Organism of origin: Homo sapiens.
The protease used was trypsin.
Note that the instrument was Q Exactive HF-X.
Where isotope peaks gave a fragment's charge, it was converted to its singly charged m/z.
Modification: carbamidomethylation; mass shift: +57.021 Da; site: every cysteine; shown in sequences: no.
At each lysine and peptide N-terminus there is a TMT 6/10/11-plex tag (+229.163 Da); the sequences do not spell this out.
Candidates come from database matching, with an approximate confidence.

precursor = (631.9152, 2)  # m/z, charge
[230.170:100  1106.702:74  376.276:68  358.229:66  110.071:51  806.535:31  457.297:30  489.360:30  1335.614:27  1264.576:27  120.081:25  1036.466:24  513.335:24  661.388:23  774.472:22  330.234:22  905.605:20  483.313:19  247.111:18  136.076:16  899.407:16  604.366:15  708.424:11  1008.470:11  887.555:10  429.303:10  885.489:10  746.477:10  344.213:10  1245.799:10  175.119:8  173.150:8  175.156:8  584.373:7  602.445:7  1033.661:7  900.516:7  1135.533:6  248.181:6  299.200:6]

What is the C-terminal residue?
It is lysine (K).

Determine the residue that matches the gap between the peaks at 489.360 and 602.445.
The interval measures 113.085 and matches leucine or isoleucine (L/I), residue mass 113.084.

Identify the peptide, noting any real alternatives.
QVFGILK
Chance of being right: 99%

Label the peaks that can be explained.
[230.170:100[tag ion]  1106.702:74[?]  376.276:68[y1]  358.229:66[b1]  110.071:51[?]  806.535:31[y5]  457.297:30[b2]  489.360:30[y2]  1335.614:27[?]  1264.576:27[?]  120.081:25[imm(F)]  1036.466:24[?]  513.335:24[?]  661.388:23[b4]  774.472:22[b5]  330.234:22[y4 2+]  905.605:20[y6]  483.313:19[?]  247.111:18[?]  136.076:16[?]  899.407:16[?]  604.366:15[b3]  708.424:11[?]  1008.470:11[?]  887.555:10[b6]  429.303:10[a2]  885.489:10[?]  746.477:10[a5]  344.213:10[?]  1245.799:10[?]  175.119:8[?]  173.150:8[?]  175.156:8[?]  584.373:7[?]  602.445:7[y3]  1033.661:7[?]  900.516:7[?]  1135.533:6[?]  248.181:6[?]  299.200:6[?]]